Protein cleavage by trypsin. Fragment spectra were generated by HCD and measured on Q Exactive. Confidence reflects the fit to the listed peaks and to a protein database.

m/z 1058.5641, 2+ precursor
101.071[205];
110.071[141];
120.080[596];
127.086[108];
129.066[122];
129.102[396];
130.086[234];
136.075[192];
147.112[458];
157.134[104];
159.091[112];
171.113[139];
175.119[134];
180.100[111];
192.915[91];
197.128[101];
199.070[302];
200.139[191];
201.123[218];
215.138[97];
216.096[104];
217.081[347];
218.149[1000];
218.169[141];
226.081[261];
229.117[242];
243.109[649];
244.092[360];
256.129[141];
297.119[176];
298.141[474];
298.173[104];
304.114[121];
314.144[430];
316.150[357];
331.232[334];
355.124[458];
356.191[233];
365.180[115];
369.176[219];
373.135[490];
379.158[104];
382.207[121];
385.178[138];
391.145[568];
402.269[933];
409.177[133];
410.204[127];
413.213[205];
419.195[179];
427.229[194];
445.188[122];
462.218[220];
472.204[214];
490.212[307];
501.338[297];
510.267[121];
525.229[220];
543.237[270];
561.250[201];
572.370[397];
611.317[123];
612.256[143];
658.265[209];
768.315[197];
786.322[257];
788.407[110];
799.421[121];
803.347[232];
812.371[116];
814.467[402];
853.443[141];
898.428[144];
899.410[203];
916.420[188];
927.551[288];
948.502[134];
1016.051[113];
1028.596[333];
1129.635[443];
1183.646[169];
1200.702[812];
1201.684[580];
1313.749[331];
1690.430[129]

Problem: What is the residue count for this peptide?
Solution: Residues: 21.

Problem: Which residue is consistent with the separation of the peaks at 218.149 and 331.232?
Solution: The step is 113.083; leucine or isoleucine (L/I) has residue mass 113.084 and matches it.

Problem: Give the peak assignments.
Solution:
y1 +K: 147.112
y2 +A: 218.149
y3 +I: 331.232
y4 +A: 402.269
y5 +V: 501.338
y6 +A: 572.370
y8 +NQ: 814.467
y9 +L: 927.551
y10 +T: 1028.596
y11 +T: 1129.635
y12 +A: 1200.702
y13 +I: 1313.749
b4: 391.145
b5 +V: 490.212
b6 +A: 561.250
b8 +NQ: 803.347
b9 +I: 916.420
y1-H2O: 129.102
y1-NH3: 130.086
y2-H2O: 200.139
y2-NH3: 201.123
y12-NH3: 1183.646
b3-H2O: 244.092
b4-H2O: 373.135
b5-H2O: 472.204
b6-H2O: 543.237
b7-NH3: 658.265
b8-NH3: 786.322
b9-H2O: 898.428
b9-NH3: 899.410
a5: 462.218
VA internal: 171.113
TL-H2O internal: 197.128
SE-H2O internal: 199.070
TL internal: 215.138
SE internal: 217.081
EV internal: 229.117
NQ internal: 243.109
SSE internal: 304.114
ANQ internal: 314.144
SEV internal: 316.150
NQI internal: 356.191
VANQ internal: 413.213
ANQI internal: 427.229
imm Q: 101.071

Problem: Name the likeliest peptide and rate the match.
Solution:
1. SSSEVANQIATTLNQAVAIAK	99%

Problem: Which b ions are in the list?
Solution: b4, b5, b6, b8 and b9.